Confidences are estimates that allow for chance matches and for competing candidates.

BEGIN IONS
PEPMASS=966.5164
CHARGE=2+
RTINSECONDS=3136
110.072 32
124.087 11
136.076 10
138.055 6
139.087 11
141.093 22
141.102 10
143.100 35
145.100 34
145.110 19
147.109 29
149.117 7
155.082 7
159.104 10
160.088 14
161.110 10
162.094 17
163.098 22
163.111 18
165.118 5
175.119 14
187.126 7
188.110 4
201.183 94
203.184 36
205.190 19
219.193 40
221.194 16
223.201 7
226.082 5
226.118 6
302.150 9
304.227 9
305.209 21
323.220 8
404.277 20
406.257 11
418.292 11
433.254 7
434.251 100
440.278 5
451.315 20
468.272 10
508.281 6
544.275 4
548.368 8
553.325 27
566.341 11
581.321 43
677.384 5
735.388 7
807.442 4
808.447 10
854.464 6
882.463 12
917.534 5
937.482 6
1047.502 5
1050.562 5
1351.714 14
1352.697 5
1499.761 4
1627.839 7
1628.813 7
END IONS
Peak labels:
566.341: y2
808.447: y4
937.482: y5
1050.562: y6
1351.714: y9
434.251: b1
581.321: b2
735.388: b4
882.463: b5
677.384: y3-NH3
406.257: a1
553.325: a2
854.464: a5
302.150: FPG internal
544.275: PGFLE internal
305.209: whole tag
Proposed sequence: [iTRAQ8plex]-EFPGFLENQK[iTRAQ8plex]D - very high, 99%
Modified residues: an iTRAQ 8-plex tag on the N-terminus and an iTRAQ 8-plex tag on K10 | Elemental formula: C74[13C]14H134N20[15N]2O26 | Calculated mass: 1931.0250 Da | Intensity explained: 29% | Cleavages seen: 7 of 10 | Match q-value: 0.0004 | Protein match: Protein S100-A10 (S100A10, P60903) | Residues: 38-48 | Species: Homo sapiens | Observed mass: 1931.018 Da | Specificity: one end was not made by the enzyme | Stretches of unproven order: P3-G4, N8-Q9, K10-D11

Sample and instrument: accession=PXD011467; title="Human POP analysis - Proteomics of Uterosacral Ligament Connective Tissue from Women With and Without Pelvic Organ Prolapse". The analysed material came from Homo sapiens. Sample conditions: material: uterosacral ligament connective tissue. Protein cleavage by trypsin. Instrument | Q Exactive.